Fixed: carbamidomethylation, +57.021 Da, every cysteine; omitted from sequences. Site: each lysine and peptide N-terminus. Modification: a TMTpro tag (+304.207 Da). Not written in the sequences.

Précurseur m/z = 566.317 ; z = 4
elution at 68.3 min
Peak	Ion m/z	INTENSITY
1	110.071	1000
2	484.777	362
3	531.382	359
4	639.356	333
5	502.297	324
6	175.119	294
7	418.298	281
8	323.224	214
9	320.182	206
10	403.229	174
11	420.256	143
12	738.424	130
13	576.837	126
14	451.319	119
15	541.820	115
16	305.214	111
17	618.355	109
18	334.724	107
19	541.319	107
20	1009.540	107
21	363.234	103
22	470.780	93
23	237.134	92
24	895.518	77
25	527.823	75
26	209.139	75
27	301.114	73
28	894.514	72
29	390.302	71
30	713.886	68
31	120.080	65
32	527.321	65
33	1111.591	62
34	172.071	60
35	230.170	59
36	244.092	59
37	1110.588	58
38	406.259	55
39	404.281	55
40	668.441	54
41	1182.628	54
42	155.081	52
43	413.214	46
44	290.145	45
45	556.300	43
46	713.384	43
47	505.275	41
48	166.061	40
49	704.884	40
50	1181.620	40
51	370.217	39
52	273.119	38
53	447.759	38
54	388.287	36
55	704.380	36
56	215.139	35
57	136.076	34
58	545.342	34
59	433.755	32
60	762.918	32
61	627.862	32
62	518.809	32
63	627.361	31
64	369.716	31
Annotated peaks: {"175.119": "y1", "290.145": "y2", "403.229": "y3", "502.297": "y4", "639.356": "y5", "320.182": "y5^2", "738.424": "y6", "369.716": "y6^2", "894.514": "y8", "447.759": "y8^2", "1009.540": "y9", "505.275": "y9^2", "1110.588": "y10", "1181.620": "y11", "418.298": "b1", "531.382": "b2", "668.441": "b3", "334.724": "b3^2", "363.234": "b4^2", "420.256": "b5^2", "484.777": "b6^2", "541.319": "b7^2", "576.837": "b8^2", "627.361": "b9^2", "713.384": "b11^2", "762.918": "b12^2", "273.119": "y2-NH3", "618.355": "b9-H2O^2", "704.380": "b11-H2O^2", "390.302": "a1", "172.071": "internal GN", "209.139": "internal VH-CO", "237.134": "internal VH", "244.092": "internal NQ(+0.98)", "301.114": "internal GNQ(+0.98)", "110.071": "H immonium", "305.214": "intact tag", "541.820": "b7^2+i", "627.862": "b9^2+i", "704.884": "b11-H2O^2+i", "713.886": "b11^2+i", "895.518": "y8+i", "1111.591": "y10+i", "1182.628": "y11+i"}
Hits: {"IIHGNQ(+0.98)IATN(+0.98)GVVHVIDR": "fairly confident, 90%", "IIHGN(+0.98)QIATN(+0.98)GVVHVIDR": "doubtful, 5%"}
The peaks do not settle the modification site.
Mods: deamidation on Q6 and deamidation on N10
Source protein: Periostin (POSTN, Q15063)
Residues: 211-228
Protein's organism: Homo sapiens
Residues the ladder does not order: none

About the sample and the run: Material from Homo sapiens was analysed. Proteolysis was carried out with trypsin. Precursors were fragmented using HCD; instrument: Orbitrap Exploris 480.